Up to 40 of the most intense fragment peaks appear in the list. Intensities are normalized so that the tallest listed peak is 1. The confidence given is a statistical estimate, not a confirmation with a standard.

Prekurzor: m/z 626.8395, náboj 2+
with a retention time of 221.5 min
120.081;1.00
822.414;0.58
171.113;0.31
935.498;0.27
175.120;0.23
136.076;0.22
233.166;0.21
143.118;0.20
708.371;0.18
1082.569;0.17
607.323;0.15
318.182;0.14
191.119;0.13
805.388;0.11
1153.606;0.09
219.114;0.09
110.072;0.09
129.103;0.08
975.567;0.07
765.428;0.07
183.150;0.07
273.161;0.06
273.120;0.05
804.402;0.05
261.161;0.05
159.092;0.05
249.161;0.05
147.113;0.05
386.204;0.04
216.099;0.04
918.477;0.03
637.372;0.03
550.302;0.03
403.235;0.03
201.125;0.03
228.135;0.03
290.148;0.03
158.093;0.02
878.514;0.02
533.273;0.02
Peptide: VAFINTGFLDR
Match confidence: 99%
Chemical formula: C58H89N15O16 | Error: +2.6 ppm | Intensity explained: 83% | Neutral mass: 1251.664 Da | Stretches of unproven order: none
Identified fragments:
120.081 immonium F
143.118 a2
158.093 y1-NH3
171.113 b2
175.120 y1
191.119 AF-CO internal
216.099 NT internal
219.114 AF internal
228.135 IN internal
233.166 FI-CO internal
261.161 FI internal
273.120 y2-NH3
290.148 y2
318.182 b3
386.204 y3-NH3
403.235 y3
533.273 y4-NH3
550.302 y4
607.323 y5
708.371 y6
804.402 y7-H2O
805.388 y7-NH3
822.414 y7
918.477 y8-NH3
935.498 y8
1082.569 y9
1153.606 y10

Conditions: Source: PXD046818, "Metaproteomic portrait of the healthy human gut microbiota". The sample: organism: human gut metagenome; material: feces; clinical group: healthy. The proteins underwent trypsin digestion. The instrument in this experiment was orbitrap; ions were fragmented by HCD.